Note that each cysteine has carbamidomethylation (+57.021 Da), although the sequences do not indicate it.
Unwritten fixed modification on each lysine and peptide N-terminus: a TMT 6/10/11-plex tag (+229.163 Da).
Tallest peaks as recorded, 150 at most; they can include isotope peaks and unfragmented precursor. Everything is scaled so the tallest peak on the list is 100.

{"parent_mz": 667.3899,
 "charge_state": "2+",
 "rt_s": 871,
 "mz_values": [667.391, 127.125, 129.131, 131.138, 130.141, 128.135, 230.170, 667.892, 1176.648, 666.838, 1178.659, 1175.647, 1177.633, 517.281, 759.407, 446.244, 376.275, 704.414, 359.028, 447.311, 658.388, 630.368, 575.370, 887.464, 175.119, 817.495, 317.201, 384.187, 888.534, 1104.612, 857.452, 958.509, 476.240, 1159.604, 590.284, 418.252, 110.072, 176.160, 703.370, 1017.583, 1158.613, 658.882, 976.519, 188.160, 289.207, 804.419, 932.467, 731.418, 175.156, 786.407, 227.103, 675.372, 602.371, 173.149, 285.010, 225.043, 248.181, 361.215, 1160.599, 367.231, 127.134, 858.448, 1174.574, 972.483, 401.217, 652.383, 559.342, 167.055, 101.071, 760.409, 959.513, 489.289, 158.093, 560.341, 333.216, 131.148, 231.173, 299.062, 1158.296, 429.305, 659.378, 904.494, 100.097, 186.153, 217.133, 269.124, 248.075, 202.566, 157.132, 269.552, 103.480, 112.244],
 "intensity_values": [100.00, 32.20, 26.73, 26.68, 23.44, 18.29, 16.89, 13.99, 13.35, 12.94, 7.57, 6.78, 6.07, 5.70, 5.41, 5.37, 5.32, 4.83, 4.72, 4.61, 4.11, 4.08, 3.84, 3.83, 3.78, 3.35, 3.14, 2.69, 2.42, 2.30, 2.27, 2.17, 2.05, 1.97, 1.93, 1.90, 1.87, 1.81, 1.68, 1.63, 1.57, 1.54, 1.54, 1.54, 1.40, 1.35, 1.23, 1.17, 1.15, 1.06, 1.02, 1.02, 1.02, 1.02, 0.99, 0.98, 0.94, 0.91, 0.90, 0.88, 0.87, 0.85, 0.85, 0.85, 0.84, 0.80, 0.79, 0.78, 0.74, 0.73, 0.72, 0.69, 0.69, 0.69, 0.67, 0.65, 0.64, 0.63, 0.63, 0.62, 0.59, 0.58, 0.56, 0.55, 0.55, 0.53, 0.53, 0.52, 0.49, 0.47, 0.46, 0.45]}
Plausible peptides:
1. SEALEQAK (0.99)
Mods: only the fixed ones
Precursor error: -0.2 ppm
Backbone bonds with an ion: 7 of 7
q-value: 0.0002
Protein: Early endosome antigen 1 (EEA1, A0A8V0YKN1)
Neutral mass: 1332.765 Da
Annotation:
imm(Q)	101.071
reporter	127.125
reporter	127.134
reporter	128.135
reporter	129.131
reporter	130.141
reporter	131.138
reporter	131.148
whole tag	230.170
whole tag isotope	231.173
a1	289.207
b1	317.201
y1	376.275
a2	418.252
y2-H2O	429.305
b2	446.244
y2	447.311
a3	489.289
b3	517.281
y3	575.370
a4	602.371
b4	630.368
prec-H2O^2	658.388
prec-NH3^2	658.882
prec-NH3^2 isotope	659.378
prec^2	667.391
prec^2 isotope	667.892
y4	704.414
a5	731.418
b5	759.407
b5 isotope	760.409
y5	817.495
b6	887.464
y6	888.534
b7	958.509
b7 isotope	959.513
y7	1017.583

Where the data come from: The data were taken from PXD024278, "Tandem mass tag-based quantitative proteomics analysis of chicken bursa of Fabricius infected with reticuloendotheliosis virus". The sample is from Gallus gallus. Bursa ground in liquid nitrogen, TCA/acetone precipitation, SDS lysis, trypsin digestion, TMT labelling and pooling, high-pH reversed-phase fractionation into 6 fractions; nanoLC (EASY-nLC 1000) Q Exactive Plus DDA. Conditions of this sample: strain: specific-pathogen-free chicken; material: bursa of Fabricius; fraction: 5. The protease here was trypsin. Tandem mass spectra were obtained on Q Exactive Plus by means of HCD fragmentation.